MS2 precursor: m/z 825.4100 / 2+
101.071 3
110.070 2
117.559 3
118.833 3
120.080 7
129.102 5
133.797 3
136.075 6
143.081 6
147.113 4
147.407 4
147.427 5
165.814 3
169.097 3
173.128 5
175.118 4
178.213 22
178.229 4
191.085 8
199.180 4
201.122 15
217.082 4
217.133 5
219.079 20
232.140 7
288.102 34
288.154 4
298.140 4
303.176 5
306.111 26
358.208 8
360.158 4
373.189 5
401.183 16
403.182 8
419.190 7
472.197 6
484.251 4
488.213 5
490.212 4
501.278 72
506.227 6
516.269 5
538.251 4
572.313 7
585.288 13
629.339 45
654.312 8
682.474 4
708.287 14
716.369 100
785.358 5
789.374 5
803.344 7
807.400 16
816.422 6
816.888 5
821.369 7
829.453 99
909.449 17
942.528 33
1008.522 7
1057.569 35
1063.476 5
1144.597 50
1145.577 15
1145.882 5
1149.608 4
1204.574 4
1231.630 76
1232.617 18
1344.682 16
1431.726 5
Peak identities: y1+ (175.118) | y2+ (232.140) | y3+ (303.176) | y5+ (501.278) | y6+ (572.313) | y7+ (629.339) | y8+ (716.369) | y9+ (829.453) | y10+ (942.528) | y11+ (1057.569) | y12+ (1144.597) | y13+ (1231.630) | y14+ (1344.682) | y15+ (1431.726) | b2+ (219.079) | b3+ (306.111) | b4+ (419.190) | b5+ (506.227) | b7+ (708.287) | b8+ (821.369) | y5-NH3+ (484.251) | b3-H2O+ (288.102) | b4-H2O+ (401.183) | b5-H2O+ (488.213) | b8-H2O+ (803.344) | a2+ (191.085) | p-H2O++ (816.422) | p-NH3++ (816.888) | internal-AP (169.097) | internal-SL-CO (173.128) | internal-SL (201.122) | internal-SLS (288.154) | internal-LSSD (403.182) | y13+ M+1 (1232.617)
Plausible peptides:
1. SMSLSSDILSGAPTAGR (confidence 0.99)
Formula: C67H116N20O26S | Share of listed intensity explained: 76% | Bonds covered: 14 of 16 | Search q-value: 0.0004 | Neutral mass: 1648.805 Da | Termini: one end was not made by the enzyme

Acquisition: The sample: run type: standard; material: synthetic tryptic peptide pool. The mass spectrometer used was Orbitrap Fusion ETD, with HCD as the fragmentation method. Material: synthetic peptides.